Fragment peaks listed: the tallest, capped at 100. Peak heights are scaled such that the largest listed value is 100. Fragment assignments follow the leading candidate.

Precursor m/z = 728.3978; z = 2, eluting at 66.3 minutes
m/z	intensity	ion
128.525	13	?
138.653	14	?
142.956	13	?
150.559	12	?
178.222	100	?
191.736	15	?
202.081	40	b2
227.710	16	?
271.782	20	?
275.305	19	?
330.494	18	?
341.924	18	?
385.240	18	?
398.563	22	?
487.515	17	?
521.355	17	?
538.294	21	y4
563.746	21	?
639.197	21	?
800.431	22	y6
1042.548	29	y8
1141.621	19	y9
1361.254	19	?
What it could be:
1. SNIVELYVSYLR: 0.90
Molecular formula: C67H106N16O20 | Theoretical neutral mass: 1454.7769 Da | Backbone bonds with an ion: 5 of 11 | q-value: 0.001 | Neutral mass: 1454.781 Da

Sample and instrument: The sample under study is from Mycolicibacterium smegmatis. Conditions of this sample: material: cells; genotype: wild type (untagged); time: stationary phase (24 h); medium: Middlebrook 7H9 with 0.2% glycerol and 0.05% Tween 80; extract: anti-FLAG immunoprecipitation eluate. Proteins were proteolysed with trypsin. Data were collected with HCD fragmentation on Orbitrap Fusion Lumos.